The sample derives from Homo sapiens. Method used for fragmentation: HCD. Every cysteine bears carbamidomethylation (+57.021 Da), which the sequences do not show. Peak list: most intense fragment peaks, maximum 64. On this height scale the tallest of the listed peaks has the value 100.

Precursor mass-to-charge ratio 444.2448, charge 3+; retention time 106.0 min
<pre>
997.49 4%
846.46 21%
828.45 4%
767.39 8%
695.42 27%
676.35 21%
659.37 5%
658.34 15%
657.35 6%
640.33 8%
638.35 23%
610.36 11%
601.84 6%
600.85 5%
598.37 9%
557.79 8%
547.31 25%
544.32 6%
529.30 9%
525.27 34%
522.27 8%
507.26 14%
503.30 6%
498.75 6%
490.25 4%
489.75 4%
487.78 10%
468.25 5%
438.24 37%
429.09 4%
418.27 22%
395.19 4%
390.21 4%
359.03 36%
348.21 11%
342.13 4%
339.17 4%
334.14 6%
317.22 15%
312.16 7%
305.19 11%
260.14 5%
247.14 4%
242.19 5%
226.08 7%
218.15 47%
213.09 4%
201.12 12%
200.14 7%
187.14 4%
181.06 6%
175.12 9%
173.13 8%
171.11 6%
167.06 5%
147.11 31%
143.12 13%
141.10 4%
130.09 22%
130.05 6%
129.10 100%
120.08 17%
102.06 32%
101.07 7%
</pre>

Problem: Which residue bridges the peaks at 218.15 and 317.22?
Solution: It works out to 99.07, which fits valine (V) (residue mass 99.07).

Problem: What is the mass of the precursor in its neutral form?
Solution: Result 1329.713 Da; calc: (m/z − 1.00728) × 3.

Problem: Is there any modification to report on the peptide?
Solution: No modification to report.

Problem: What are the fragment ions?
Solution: y1-H2O (129.10) | y2 (218.15) | precursor-H2O+++ (438.24) | b5-NH3 (525.27) | imm E (102.06) | y1 (147.11) | y5 (547.31) | b6-NH3 (638.35) | y4 (418.27) | y1-NH3 (130.09) | y8 (846.46) | y6 (676.35) | y3 (317.22) | y6-H2O (658.34) | internal GL-CO (143.12) | y2-NH3 (201.12) | y9++ (487.78) | y5-H2O (529.30) | b7-NH3 (767.39) | y2-H2O (200.14) | b2-H2O (226.08) | a1 (101.07) | y10++ (544.32) | b9-H2O++ (498.75) | internal GL (171.11) | y11++ (601.84) | b4-NH3 (468.25) | internal LK (242.19) | b3-H2O (339.17) | b9-NH3 (997.49) | y8-H2O (828.45)

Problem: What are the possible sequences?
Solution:
* QDLKGLEETVAK - high

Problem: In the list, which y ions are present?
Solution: y1, y2, y3, y4, y5, y6, y8, y9, y10 and y11.

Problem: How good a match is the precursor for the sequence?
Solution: With a calculated m/z of 444.2453, the error comes to -1.1 ppm.

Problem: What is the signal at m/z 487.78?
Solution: What appears at m/z 487.78 is y9++, namely the last 9 residues (KGLEETVAK), charge 2+.